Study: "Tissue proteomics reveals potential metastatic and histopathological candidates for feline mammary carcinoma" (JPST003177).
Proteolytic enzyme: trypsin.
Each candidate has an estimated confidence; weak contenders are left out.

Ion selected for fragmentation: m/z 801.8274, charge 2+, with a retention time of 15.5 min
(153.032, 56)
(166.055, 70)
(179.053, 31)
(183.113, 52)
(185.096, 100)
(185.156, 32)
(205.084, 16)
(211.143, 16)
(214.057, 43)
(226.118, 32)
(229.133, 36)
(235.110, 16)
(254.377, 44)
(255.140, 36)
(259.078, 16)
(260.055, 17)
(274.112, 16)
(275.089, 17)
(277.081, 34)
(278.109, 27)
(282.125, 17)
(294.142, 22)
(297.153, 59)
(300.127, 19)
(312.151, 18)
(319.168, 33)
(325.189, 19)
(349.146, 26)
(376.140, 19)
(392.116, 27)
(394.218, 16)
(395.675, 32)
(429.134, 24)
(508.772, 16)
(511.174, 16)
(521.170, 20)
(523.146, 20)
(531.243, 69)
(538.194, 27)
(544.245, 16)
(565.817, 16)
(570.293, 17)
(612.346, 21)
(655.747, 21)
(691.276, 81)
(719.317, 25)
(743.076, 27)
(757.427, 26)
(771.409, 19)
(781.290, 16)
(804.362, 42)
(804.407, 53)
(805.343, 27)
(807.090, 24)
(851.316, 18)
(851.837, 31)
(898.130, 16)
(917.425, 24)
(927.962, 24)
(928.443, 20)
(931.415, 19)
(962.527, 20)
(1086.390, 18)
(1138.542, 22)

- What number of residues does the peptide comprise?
  13 amino acid residues.

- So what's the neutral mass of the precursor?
  The m/z less the proton mass (1.00728), all multiplied by 2, is 1601.640 Da.

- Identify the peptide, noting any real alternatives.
  M[+15.9949]EDFM[+15.9949]LLC[+57.0215]PDGSR, probability 99%

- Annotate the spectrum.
  b2-H2O = 259.078 | b2 = 277.081 | y3 = 319.168 | b3 = 392.116 | b4-H2O = 521.170 | y5 = 531.243 | y6 = 691.276 | y12-H2O++ = 719.317 | b6-H2O = 781.290 | y7 = 804.362 | y8 = 917.425

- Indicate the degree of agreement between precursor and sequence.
  Against the calculated m/z of 801.8335, the error is -7.6 ppm.

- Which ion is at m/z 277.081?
  The peak at m/z 277.081 is assigned to b2, which represents the first 2 residues (ME), charge 1+.

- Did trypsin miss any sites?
  No.

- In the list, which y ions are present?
  y3, y5, y6, y7 and y8.